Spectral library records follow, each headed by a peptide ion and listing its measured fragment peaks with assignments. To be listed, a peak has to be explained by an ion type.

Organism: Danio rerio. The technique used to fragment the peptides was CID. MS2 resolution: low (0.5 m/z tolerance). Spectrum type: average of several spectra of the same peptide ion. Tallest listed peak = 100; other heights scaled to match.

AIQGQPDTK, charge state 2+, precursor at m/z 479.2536
<pre>
157.0 / 17 = a2
185.0 / 17 = b2
248.0 / 17 = y2
313.2 / 18 = b3
370.2 / 9 = b4
387.2 / 87 = y7²⁺
460.4 / 55 = y4
461.2 / 19 = y4 13C
498.2 / 19 = b5
499.4 / 9 = b5 13C
571.2 / 6 = y5-NH3
588.4 / 9 = y5
645.4 / 100 = y6
646.4 / 29 = y6 13C
710.4 / 12 = b7
711.4 / 5 = b7 13C
756.4 / 18 = y7-NH3
773.4 / 29 = y7
774.4 / 13 = y7 13C
811.6 / 10 = b8
</pre>
Probability: 99%

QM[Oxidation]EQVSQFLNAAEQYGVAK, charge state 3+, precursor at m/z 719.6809
<pre>
317.0 / 24 = y3
374.0 / 30 = y4
525.6 / 12 = y10²⁺
537.2 / 26 = y5
554.0 / 14 = b9²⁺
615.0 / 12 = b5-NH3
632.0 / 27 = b5
646.6 / 82 = b11²⁺
665.2 / 20 = y6
682.2 / 34 = b12²⁺
713.8 / 67 = parent-H2O³⁺
747.2 / 20 = b13²⁺
794.2 / 33 = y7
810.6 / 17 = b14²⁺
812.8 / 6 = y15²⁺
847.2 / 17 = b7
865.2 / 43 = y8
866.2 / 15 = y8 13C
892.2 / 64 = b15²⁺
921.2 / 49 = b16²⁺
936.2 / 14 = y9
970.2 / 100 = b17²⁺
994.2 / 12 = b8
1006.2 / 48 = b18²⁺
1050.4 / 17 = y10
1051.4 / 12 = y10 13C
</pre>
Probability: 99%

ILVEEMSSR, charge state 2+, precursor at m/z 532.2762
<pre>
199.0 / 19 = a2
227.0 / 26 = b2
262.0 / 6 = y2
326.2 / 8 = b3
349.2 / 14 = y3
350.2 / 3 = y3 13C
419.2 / 12 = y7²⁺
455.4 / 4 = b4
480.2 / 17 = y4
566.4 / 4 = b5-H2O
584.4 / 4 = b5
609.4 / 21 = y5
715.4 / 5 = b6
738.4 / 43 = y6
739.4 / 14 = y6 13C
819.4 / 4 = y7-H2O
837.4 / 100 = y7
838.4 / 42 = y7 13C
950.4 / 4 = y8
</pre>
Probability: 99%